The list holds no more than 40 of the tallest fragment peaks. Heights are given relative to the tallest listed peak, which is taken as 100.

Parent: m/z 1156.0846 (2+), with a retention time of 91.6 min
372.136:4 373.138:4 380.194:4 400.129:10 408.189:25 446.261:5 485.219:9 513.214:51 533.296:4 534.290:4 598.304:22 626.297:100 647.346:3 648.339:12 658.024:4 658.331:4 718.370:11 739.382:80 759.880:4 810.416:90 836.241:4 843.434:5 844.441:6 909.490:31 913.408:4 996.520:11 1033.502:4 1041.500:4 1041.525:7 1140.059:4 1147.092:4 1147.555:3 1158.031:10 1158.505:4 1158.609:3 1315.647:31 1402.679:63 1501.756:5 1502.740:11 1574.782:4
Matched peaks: 446.261 -> y4; 533.296 -> y5; 647.346 -> y6; 718.370 -> y7; 1033.502 -> y10; 1147.555 -> y11; 1315.647 -> y13; 658.331 -> y13++; 1402.679 -> y14; 1501.756 -> y15; 843.434 -> y17++; 400.129 -> b3; 513.214 -> b4; 626.297 -> b5; 739.382 -> b6; 810.416 -> b7; 909.490 -> b8; 996.520 -> b9; 372.136 -> a3; 485.219 -> a4; 598.304 -> a5; 1147.092 -> p-H2O++
Best hit: [-18.0106]-ENC[+71.0371]LILAVSPANSDLANSDALK (confidence 75%)

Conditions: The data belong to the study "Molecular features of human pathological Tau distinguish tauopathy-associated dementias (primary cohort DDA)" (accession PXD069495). Sample source (organism): Homo sapiens. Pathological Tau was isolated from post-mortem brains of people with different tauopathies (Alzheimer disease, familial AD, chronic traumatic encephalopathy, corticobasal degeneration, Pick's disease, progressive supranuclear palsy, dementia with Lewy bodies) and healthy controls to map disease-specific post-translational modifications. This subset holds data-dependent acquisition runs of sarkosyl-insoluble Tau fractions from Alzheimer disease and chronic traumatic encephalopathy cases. Experimental condition: material: cerebral cortex; clinical group: chronic traumatic encephalopathy; extract: sarkosyl-insoluble fraction. Digestion enzyme: trypsin. Spectra from timsTOF Pro.